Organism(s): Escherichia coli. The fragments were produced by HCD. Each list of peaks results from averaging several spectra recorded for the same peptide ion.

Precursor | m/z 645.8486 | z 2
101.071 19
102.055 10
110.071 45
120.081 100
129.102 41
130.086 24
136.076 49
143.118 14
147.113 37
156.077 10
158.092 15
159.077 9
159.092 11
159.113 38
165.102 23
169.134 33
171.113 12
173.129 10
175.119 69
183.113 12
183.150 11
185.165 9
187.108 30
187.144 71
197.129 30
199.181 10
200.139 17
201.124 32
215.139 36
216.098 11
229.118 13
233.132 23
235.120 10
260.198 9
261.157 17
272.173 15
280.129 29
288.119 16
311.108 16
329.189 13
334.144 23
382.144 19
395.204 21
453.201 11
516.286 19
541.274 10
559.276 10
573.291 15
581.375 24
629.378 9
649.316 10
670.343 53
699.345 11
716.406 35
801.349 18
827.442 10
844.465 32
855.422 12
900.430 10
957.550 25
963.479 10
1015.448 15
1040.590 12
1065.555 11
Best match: TLLSQVDSSVGGK
Confidence: probable, 95%
Other possibilities: none
PTMs: none; Calculated mass: 1289.6827 Da; Cleavages seen: 5 of 12; From protein: 3-dehydroquinate synthase (aroB, P07639); Protein positions: 130-142; Species: Escherichia coli
Fragment assignments: 147.113 y1, 261.157 y3, 649.316 y7, 963.479 y10, 215.139 b2, 129.102 y1-H2O, 130.086 y1-NH3, 187.108 y2-NH3, 516.286 y6-H2O, 197.129 b2-H2O, 187.144 a2, 329.189 LSQ internal, 101.071 immonium Q
Another precursor seems to contribute: SVM[Oxidation]LQSLNNIR (2+, m/z 645.85): 175.119 y1, 334.144 b3, 629.378 y5, 716.406 y6, 844.465 y7, 957.550 y8